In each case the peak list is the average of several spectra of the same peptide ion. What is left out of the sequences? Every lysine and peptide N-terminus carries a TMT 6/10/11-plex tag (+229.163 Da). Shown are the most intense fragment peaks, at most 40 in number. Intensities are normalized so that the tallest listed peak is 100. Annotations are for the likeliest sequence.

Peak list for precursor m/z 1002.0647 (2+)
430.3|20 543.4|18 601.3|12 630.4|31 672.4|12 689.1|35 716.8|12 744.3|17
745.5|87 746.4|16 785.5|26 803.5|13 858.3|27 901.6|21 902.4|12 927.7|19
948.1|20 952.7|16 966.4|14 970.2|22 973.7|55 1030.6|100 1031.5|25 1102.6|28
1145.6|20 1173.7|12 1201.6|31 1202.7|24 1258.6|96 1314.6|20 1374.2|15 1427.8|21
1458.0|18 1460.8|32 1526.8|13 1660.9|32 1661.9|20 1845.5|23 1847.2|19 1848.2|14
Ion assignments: 430.3 (b2) | 543.4 (b3) | 630.4 (b4) | 672.4 (y7-17) | 745.5 (b5) | 746.4 (b5 iso1) | 785.5 (y8-17) | 901.6 (y9) | 902.4 (y9 iso1) | 973.7 (b7) | 1030.6 (y10) | 1031.5 (y10 iso1) | 1102.6 (b8) | 1145.6 (y11) | 1173.7 (a9) | 1201.6 (b9) | 1202.7 (b9 iso1) | 1258.6 (y12) | 1427.8 (b11) | 1460.8 (y14) | 1526.8 (b12) | 1660.9 (y16) | 1661.9 (y16 iso1)
Likeliest peptide: LSLSDLDEVILVGGSTR
Conf.: very high
Molecular formula: C84[13C]4H152N21[15N]O30
Monoisotopic mass: 2002.1149 Da
Bonds covered: 11 of 16
Order taken from the database: G13-R17

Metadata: The biological material was derived from Zea mays. These are CID spectra. Fragment m/z values are accurate only to about 0.5.